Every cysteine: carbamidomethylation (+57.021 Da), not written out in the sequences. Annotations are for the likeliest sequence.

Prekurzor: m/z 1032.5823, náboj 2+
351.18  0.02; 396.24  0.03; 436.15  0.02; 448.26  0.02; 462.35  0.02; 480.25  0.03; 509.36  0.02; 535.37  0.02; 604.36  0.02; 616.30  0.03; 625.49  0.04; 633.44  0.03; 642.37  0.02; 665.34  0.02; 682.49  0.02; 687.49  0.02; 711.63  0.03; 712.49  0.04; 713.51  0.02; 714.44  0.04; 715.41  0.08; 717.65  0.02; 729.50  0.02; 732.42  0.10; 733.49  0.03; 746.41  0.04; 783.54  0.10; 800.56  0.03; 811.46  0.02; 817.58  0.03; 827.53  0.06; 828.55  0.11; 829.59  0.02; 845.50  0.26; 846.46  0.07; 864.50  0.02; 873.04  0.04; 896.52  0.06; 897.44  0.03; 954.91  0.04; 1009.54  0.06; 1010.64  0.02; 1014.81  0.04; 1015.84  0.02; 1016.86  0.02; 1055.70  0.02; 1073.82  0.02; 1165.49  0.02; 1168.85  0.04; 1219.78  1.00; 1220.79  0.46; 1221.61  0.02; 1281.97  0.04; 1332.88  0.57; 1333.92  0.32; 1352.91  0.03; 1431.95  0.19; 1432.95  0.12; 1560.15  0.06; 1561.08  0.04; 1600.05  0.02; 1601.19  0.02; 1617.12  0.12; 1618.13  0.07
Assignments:
| m/z | ion |
|---|---|
| 462.35 | y4+ |
| 625.49 | y5+ |
| 712.49 | y6+ |
| 783.54 | y7+ |
| 896.52 | y8+ |
| 1009.54 | y9+ |
| 1219.78 | y11+ |
| 1332.88 | y12+ |
| 1431.95 | y13+ |
| 1560.15 | y14+ |
| 1617.12 | y15+ |
| 873.04 | y16++ |
| 954.91 | y17++ |
| 448.26 | b4+ |
| 633.44 | b6+ |
| 732.42 | b7+ |
| 845.50 | b8+ |
| 1055.70 | b10+ |
| 1168.85 | b11+ |
| 1281.97 | b12+ |
| 1352.91 | b13+ |
| 1600.05 | y15-NH3+ |
| 616.30 | b6-NH3+ |
| 714.44 | b7-H2O+ |
| 715.41 | b7-NH3+ |
| 827.53 | b8-H2O+ |
| 828.55 | b8-NH3+ |
| 817.58 | a8+ |
| 713.51 | y6+ iso1 |
| 733.49 | b7+ iso1 |
| 829.59 | b8-NH3+ iso1 |
| 846.46 | b8+ iso1 |
| 897.44 | y8+ iso1 |
| 1010.64 | y9+ iso1 |
| 1220.79 | y11+ iso1 |
| 1333.92 | y12+ iso1 |
| 1432.95 | y13+ iso1 |
| 1561.08 | y14+ iso1 |
| 1601.19 | y15-NH3+ iso1 |
| 1618.13 | y15+ iso1 |
Possible identities:
- VGYQGQVLPILLASYMLAK - almost certain
Calculated monoisotopic mass: 2063.1489 Da
Error: +0.5 ppm
Matched intensity: 89%
Cleavages seen: 13 of 18
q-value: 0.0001
Species: Bacillus subtilis
Neutral mass: 2063.150 Da
Order not shown by the fragments: V1-G2, P9-I10, M16-K19

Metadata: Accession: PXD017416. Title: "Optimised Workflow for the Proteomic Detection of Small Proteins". Sample from Bacillus subtilis subsp. subtilis str. 168. Sample details: strain: 168 trp+; material: cells; extract: trypsin digest; method: LTQ Orbitrap Elite, CID. Digestion enzyme: trypsin. The data were collected using CID fragmentation. Fragment masses are of low resolution, good to about 0.5 m/z.